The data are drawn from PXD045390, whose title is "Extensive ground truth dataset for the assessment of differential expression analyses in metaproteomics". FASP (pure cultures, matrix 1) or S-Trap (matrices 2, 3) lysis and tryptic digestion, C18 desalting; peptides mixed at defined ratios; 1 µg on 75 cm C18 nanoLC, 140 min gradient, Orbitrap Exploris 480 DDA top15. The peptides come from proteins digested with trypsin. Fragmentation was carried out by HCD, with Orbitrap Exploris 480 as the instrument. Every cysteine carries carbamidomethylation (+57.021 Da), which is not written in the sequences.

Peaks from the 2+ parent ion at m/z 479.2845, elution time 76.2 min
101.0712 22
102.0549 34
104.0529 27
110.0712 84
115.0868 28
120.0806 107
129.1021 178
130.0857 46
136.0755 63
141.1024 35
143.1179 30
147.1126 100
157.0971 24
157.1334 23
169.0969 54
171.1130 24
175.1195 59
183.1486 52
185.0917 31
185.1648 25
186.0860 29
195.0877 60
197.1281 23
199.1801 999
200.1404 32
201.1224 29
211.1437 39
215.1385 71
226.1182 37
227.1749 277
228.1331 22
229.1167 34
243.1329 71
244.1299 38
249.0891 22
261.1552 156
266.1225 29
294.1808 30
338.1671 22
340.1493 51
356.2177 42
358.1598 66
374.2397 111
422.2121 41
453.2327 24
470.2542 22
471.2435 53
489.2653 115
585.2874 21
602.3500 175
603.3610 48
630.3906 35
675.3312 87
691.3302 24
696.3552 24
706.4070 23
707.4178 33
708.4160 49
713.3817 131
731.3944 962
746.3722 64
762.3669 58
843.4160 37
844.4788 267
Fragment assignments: {"199.1801": "a2", "731.3944": "y6", "227.1749": "b2", "844.4788": "y7", "129.1021": "y1-H2O", "602.3500": "y5", "261.1552": "y2", "713.3817": "y6-H2O", "489.2653": "y4", "374.2397": "y3", "147.1126": "y1", "215.1385": "internal-IE-CO", "243.1329": "internal-IE", "358.1598": "internal-EID", "471.2435": "internal-IEID", "340.1493": "internal-EID-H2O", "130.0857": "y1-NH3", "356.2177": "b3", "244.1299": "y2-NH3", "229.1167": "internal-ID", "102.0549": "imm(E)", "200.1404": "internal-LN-CO", "201.1224": "internal-ID-CO", "228.1331": "internal-LN"}
Assignment: IIEIDLNK [0.99]
PTMs: none
Formula: C43H76N10O14
Error: +0.2 ppm
Share of listed intensity explained: 72%
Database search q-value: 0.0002
Precursor neutral mass: 956.554 Da